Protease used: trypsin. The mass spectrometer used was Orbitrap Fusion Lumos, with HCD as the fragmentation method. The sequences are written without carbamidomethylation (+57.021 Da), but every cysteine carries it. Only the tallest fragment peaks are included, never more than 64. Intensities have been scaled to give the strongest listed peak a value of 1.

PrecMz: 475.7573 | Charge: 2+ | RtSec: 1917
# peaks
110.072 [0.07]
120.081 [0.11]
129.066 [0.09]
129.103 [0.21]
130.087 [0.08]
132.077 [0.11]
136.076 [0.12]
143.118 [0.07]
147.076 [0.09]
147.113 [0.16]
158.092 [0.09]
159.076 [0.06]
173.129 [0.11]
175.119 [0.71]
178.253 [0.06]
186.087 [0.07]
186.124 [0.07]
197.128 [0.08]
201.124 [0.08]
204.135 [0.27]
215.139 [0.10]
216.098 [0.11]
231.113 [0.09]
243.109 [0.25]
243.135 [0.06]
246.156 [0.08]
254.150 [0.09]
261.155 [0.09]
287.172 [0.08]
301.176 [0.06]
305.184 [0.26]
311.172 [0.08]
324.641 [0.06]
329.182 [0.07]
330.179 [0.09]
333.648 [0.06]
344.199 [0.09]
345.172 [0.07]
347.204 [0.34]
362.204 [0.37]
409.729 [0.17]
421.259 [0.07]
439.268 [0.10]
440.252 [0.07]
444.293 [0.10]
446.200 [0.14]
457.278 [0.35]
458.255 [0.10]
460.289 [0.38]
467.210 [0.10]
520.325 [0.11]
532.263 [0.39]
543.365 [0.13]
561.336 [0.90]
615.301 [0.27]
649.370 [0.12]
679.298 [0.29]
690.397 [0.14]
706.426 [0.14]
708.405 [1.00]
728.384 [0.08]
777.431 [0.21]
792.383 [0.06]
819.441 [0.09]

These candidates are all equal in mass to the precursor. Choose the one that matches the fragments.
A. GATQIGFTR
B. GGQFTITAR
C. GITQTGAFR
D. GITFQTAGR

Select B (GGQFTITAR). Match counts for b and y ions: 2 for A, 7 for B, 1 for C and 1 for D.

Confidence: 99%
Peaks accounted for:
ion	m/z
y1	175.12
y2	246.16
y3	347.20
y4	460.29
y5	561.34
y6	708.41
b3	243.11
y1-NH3	158.09
y3-NH3	330.18
y6-H2O	690.40
y7-NH3	819.44
y7-H2O²⁺	409.73
internal GQ	186.09
internal TI-H2O	197.13
internal TI	215.14
imm. F	120.08
Likely interfering peptide: SSGAEVVFR (2+), giving y3 421.26, y4 520.33, y5 649.37, y7 777.43